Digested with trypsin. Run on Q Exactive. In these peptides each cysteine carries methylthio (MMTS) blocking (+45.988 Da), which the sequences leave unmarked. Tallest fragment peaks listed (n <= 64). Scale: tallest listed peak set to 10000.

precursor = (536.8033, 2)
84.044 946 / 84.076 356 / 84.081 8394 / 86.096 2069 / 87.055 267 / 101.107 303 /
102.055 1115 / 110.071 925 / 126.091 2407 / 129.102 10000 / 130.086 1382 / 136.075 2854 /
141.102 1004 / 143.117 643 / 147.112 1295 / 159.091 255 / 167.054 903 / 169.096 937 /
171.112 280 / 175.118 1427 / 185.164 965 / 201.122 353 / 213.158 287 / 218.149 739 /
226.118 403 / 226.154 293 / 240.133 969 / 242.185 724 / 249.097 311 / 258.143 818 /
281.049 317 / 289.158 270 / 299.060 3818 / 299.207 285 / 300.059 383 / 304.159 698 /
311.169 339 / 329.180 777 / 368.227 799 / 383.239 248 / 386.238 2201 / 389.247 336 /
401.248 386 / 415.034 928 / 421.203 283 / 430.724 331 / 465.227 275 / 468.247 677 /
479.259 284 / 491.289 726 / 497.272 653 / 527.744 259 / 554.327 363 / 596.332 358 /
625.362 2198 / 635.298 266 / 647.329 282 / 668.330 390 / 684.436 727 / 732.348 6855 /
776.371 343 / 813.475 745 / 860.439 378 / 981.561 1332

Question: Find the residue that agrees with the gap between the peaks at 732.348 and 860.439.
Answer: Gap: 128.091 | Match: lysine (K) | Residue mass: 128.095

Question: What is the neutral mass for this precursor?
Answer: By the relation M = (m/z − 1.00728) × 2, M is 1071.592 Da.

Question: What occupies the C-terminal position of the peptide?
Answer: Arginine, R.

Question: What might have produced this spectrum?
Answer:
#1 VLKPTTEER: 0.98

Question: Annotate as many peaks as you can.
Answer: Imm-E-H2O (84.044); Imm-K-NH3 (84.081); Imm-L/I (86.096); Imm-K (101.107); Imm-E (102.055); y1 (175.118); a2 (185.164); b2 (213.158); y2 (304.159); y7++ (430.724); y5 (635.298); y6 (732.348); y7 (860.439)

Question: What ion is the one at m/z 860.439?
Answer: The peak at m/z 860.439 belongs to y7, i.e. the last 7 residues (KPTTEER), charge 1+.

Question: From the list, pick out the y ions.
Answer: y1, y2, y5, y6 and y7.